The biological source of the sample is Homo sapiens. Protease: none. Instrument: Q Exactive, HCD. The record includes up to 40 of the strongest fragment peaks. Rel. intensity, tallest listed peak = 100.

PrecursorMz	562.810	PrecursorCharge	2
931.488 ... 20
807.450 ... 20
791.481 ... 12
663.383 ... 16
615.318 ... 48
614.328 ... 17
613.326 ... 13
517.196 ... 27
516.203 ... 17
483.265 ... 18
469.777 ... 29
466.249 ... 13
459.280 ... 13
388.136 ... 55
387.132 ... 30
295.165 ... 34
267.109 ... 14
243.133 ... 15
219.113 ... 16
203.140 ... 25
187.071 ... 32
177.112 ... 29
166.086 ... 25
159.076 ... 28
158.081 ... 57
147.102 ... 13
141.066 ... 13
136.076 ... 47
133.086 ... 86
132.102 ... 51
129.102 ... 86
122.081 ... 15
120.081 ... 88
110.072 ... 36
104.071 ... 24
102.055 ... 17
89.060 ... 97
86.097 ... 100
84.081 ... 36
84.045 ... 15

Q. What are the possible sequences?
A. {"GEFKNKAFAL": 0.99}

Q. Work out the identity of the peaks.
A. 132.102 (y(1)), 203.140 (y(2)), 663.383 (y(6)), 791.481 (y(7)), 469.777 (y(8)(2+)), 187.071 (b(2)), 159.076 (a(2)), 84.045 (imm E-H2O), 84.081 (imm K-NH3), 86.097 (imm L/I), 102.055 (imm E), 120.081 (imm F)

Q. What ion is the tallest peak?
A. Peak at m/z 86.097, assigned imm L/I: the immonium ion of leucine or isoleucine.